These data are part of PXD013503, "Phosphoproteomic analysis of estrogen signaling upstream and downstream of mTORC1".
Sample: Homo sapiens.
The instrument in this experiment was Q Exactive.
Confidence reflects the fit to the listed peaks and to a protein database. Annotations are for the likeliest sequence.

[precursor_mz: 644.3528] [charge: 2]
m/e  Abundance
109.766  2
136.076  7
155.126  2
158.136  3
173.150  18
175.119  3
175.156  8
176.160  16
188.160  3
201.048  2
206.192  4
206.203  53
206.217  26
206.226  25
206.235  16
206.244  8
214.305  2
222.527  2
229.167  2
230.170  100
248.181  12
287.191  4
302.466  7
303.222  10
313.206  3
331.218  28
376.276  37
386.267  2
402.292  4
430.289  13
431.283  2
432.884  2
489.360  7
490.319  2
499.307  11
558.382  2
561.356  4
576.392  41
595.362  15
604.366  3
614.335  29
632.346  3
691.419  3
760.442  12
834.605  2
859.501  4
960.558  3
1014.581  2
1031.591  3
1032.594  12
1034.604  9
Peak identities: tag ion = 230.170, a1 = 303.222, b1 = 331.218, y1 = 376.276, a2 = 402.292, b2 = 430.289, y2 = 489.360, b3-98 = 499.307, y3-18 = 558.382, y3 = 576.392, precursor-98^2 = 595.362, b4-98 = 614.335, y4 = 691.419, y5-98 = 760.442, y6-98 = 859.501
Shortlist:
- (tmt)-TVS(ph)DSIK(tmt) | 99%
Calculated monoisotopic mass: 1286.6889 Da
Mass error: +1.7 ppm
Share of listed intensity explained: 53%
Backbone bonds with an ion: 6 of 6
Observed mass: 1286.691 Da